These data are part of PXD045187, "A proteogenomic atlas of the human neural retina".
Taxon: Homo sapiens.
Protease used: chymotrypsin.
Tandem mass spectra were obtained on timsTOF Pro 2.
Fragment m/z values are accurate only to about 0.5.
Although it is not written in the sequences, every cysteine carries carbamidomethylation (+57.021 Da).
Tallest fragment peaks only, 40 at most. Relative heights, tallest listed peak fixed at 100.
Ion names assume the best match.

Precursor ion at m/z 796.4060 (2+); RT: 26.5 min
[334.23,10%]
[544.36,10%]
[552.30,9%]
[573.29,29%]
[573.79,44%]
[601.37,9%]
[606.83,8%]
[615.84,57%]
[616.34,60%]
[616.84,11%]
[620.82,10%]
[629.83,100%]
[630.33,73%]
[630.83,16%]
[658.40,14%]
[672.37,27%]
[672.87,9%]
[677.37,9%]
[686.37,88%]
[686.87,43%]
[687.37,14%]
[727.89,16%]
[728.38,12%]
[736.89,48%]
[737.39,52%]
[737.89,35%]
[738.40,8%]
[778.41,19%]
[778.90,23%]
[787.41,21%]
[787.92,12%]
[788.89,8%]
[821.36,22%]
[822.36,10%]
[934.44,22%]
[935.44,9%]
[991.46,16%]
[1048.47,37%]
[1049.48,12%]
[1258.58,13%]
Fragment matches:
334.23	y3 +ITT
544.36	y5 +PI
601.37	y6 +G
658.40	y7 +G
821.36	b9
934.44	b10 +L
991.46	b11 +G
1048.47	b12 +G
573.29	b13^2 +P
1258.58	b14 +I
629.83	b14^2
686.37	b15^2 +I
736.89	b16^2 +T
787.41	parent-H2O^2
822.36	b9 isotope
935.44	b10 isotope
1049.48	b12 isotope
Call: AGGRGSYGDLGGPIITT - firm
Precursor error: -1.7 ppm; Share of listed intensity explained: 45%; Bond coverage: 8 of 16; Protein match: Heterogeneous nuclear ribonucleoprotein K (HNRNPK, P61978); Residues: 374-390; Taxon: Homo sapiens; Observed mass: 1590.797 Da; Peptide ends: one end was not made by the enzyme